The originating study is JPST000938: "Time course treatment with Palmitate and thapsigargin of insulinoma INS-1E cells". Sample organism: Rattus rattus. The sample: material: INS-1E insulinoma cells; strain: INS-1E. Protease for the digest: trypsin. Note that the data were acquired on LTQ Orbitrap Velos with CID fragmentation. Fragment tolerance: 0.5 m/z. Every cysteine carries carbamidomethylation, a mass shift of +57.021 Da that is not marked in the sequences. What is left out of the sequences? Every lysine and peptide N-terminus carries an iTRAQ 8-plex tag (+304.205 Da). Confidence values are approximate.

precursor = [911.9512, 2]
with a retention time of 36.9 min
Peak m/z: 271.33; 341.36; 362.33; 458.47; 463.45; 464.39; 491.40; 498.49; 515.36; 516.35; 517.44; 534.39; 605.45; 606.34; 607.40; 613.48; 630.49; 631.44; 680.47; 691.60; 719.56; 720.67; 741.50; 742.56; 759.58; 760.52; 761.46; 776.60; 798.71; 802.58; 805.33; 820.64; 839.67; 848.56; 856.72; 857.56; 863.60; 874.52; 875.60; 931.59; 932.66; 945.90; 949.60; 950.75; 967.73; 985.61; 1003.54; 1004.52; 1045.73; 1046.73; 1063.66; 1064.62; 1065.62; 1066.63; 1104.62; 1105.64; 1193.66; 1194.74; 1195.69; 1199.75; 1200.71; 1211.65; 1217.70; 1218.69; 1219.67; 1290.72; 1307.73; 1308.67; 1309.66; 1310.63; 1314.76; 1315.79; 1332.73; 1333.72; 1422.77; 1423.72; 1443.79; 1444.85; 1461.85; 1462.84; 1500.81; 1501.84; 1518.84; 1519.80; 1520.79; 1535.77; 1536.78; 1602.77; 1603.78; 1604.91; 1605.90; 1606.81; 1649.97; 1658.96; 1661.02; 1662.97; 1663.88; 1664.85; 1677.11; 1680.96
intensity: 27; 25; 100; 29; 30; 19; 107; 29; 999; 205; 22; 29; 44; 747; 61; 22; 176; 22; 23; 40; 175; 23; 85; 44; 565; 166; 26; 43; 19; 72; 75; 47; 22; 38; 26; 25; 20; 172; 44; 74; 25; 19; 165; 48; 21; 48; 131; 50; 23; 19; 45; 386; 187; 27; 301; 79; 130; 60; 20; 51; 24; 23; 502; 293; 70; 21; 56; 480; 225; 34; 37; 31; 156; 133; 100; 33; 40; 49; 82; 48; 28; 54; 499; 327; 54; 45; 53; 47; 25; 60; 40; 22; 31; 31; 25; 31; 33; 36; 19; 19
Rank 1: GEDLTEDEDGGIIR
Certainty: very high, 99%
Intensity explained: 77%
Source protein: Peptidyl-prolyl cis-trans isomerase FKBP4 (Fkbp4, Q9QVC8)
Observed mass: 1821.888 Da
Order not shown by the fragments: I13-R14
Fragment annotation: y2-NH3 = 271.33 | b1 = 362.33 | y4 = 458.47 | a2 = 463.45 | b2 = 491.40 | y5-NH3 = 498.49 | y5 = 515.36 | y5 isotope = 516.35 | b3 = 606.34 | b3 isotope = 607.40 | y6-NH3 = 613.48 | y6 = 630.49 | y6 isotope = 631.44 | b4 = 719.56 | b4 isotope = 720.67 | y7-H2O = 741.50 | y7 = 759.58 | y7 isotope = 760.52 | b5-H2O = 802.58 | b5 = 820.64 | y8 = 874.52 | y8 isotope = 875.60 | b6-H2O = 931.59 | b6-H2O isotope = 932.66 | b6 = 949.60 | b6 isotope = 950.75 | y9-H2O = 985.61 | y9 = 1003.54 | y9 isotope = 1004.52 | b7 = 1064.62 | b7 isotope = 1065.62 | y10 = 1104.62 | y10 isotope = 1105.64 | b8 = 1193.66 | b8 isotope = 1194.74 | y11-H2O = 1199.75 | y11 = 1217.70 | y11 isotope = 1218.69 | b9-H2O = 1290.72 | b9 = 1308.67 | b9 isotope = 1309.66 | y12-H2O = 1314.76 | y12 = 1332.73 | y12 isotope = 1333.72 | b11 = 1422.77 | b11 isotope = 1423.72 | y13-H2O = 1443.79 | y13 = 1461.85 | y13 isotope = 1462.84 | b12 = 1535.77 | b12 isotope = 1536.78